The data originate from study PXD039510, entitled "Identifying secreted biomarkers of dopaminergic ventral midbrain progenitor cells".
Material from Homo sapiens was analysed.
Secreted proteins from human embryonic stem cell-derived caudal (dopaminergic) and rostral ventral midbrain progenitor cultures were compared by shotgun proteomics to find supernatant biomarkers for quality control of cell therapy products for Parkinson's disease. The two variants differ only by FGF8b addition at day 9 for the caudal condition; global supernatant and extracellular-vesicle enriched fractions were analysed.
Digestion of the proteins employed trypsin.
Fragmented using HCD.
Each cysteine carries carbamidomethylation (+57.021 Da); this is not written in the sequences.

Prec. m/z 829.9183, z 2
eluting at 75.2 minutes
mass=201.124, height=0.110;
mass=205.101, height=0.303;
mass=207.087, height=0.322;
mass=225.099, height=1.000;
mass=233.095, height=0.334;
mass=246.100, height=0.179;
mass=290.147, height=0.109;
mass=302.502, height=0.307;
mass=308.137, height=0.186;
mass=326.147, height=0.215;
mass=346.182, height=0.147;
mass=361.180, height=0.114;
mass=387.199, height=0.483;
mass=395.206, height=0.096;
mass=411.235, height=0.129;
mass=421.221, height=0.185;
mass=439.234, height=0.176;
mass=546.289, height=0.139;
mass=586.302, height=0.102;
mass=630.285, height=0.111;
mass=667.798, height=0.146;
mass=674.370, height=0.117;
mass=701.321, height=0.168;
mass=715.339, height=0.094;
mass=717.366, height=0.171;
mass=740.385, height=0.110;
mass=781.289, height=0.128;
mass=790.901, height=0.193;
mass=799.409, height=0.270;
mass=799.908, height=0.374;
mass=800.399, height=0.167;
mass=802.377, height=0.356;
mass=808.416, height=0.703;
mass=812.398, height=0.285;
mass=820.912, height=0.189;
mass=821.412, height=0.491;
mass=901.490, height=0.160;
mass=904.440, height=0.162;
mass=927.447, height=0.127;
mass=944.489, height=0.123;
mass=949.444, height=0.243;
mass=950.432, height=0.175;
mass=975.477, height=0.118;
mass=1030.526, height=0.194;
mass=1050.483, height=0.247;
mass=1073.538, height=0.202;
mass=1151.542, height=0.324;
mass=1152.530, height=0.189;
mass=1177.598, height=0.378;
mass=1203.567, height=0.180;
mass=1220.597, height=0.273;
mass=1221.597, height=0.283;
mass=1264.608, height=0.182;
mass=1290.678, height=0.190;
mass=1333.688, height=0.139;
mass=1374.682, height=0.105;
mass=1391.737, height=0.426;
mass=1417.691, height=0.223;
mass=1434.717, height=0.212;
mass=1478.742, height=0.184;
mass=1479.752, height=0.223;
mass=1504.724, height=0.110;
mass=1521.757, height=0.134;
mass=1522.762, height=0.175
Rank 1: HSTIFENLANK[Carbamyl]ADR (prob. 0.90)
Mods: carbamylation on K11
Molecular formula: C70H111N23O24
Theoretical neutral mass: 1657.8172 Da
Explained intensity: 39%
Cleavages seen: 9 of 13
Taxon: Homo sapiens
Order not shown by the fragments: N7-L8, A9-K11, D13-R14
Annotated peaks: 207.087: b2-H2O+; 225.099: b2+; 290.147: y2+; 308.137: b3-H2O+; 326.147: b3+; 361.180: y3+; 411.235: a4+; 421.221: b4-H2O+; 439.234: b4+; 586.302: b5+; 715.339: b6+; 717.366: y6+; 820.912: p-H2O++; 821.412: p-NH3++; 927.447: y8-NH3+; 944.489: y8+; 1073.538: y9+; 1203.567: y10-NH3+; 1220.597: y10+; 1221.597: y10+ 13C; 1333.688: y11+; 1417.691: y12-NH3+; 1434.717: y12+; 1504.724: y13-NH3+; 1521.757: y13+; 1522.762: y13+ 13C